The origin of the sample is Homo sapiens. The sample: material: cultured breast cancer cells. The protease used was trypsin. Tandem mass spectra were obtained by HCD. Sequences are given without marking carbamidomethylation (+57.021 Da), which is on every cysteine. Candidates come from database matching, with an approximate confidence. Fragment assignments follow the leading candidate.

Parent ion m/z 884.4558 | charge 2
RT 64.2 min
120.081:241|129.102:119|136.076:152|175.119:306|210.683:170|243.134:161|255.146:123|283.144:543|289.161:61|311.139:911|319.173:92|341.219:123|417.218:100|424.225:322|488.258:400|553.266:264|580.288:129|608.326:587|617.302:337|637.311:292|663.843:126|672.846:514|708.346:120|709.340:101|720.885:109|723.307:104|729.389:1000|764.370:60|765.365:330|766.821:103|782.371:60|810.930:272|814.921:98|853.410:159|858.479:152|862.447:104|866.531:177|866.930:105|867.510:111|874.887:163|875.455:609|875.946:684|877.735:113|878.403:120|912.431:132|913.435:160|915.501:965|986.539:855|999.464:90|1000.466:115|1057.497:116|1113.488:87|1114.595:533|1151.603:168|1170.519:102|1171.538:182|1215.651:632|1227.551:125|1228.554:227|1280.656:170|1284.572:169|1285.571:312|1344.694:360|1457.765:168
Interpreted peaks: y1 175.119, y2 289.161, y3 417.218, y4 488.258, y5 617.302, y7 858.479, y8 915.501, y9 986.539, y10 1114.595, y11 1215.651, y11++ 608.326, y12 1344.694, y12++ 672.846, y13 1457.765, y13++ 729.389, y14++ 810.930, b2 311.139, b3 424.225, b4 553.266, b6 782.371, b7 853.410, b10 1151.603, b11 1280.656, y12-H2O++ 663.843, y13-NH3++ 720.885, b6-H2O 764.370, a2 283.144, prec-H2O++ 875.455, prec-NH3++ 875.946, internal LE 243.134, Imm-F 120.081, Imm-Y 136.076
Hits:
  FYLETQAGKLEAQNR (99%)
Modified residues: none; Formula: C78H122N22O25; Theoretical neutral mass: 1766.8951 Da; Precursor error: +1.1 ppm; Matched intensity: 72%; Cleavages seen: 13 of 14; From protein: Citron Rho-interacting kinase (CIT, O14578); Protein positions: 817-831; Organism: Homo sapiens; Residues the ladder does not order: K9-L10